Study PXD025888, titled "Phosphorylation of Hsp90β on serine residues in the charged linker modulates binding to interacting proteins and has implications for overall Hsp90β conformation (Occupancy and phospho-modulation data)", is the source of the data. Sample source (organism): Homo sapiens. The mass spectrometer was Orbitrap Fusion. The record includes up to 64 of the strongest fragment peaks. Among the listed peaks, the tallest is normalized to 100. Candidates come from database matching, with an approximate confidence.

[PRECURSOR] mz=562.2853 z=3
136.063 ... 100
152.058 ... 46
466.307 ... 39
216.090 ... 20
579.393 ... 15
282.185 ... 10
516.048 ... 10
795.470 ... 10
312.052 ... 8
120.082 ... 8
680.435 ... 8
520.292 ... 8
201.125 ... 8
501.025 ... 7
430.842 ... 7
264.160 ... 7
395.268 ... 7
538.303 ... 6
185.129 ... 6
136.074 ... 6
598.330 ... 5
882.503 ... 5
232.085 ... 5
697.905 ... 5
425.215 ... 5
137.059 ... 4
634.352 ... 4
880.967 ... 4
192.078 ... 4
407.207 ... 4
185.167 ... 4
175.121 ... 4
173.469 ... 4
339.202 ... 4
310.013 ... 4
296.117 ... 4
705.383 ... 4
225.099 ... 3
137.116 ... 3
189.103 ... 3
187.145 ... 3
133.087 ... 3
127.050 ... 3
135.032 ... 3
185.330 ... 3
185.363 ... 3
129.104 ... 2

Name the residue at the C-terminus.
It is arginine (R).

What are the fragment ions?
Imm-F at 120.082, y(1) at 185.129, y(2) at 282.185, y(3) at 395.268, y(4) at 466.307, y(5) at 579.393, b(5)-H3PO4 at 634.352, y(6) at 680.435, b(6)-H3PO4 at 705.383, y(7) at 795.470, y(8) at 882.503

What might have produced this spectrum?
{"R(+10.01)K(+8.01)S(+79.97)FDASDTLALPR(+10.01)": "good, 95%"}

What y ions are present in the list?
y1, y2, y3, y4, y5, y6, y7 and y8.

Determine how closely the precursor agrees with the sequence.
The theoretical m/z is 562.2853, which gives an error of +0.1 ppm.

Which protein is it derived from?
Migration and invasion-inhibitory protein (MIIP, Q5JXC2), residues 301 to 314.

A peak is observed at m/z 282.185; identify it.
What appears at m/z 282.185 is y(2), namely the last 2 residues (PR), charge 1+.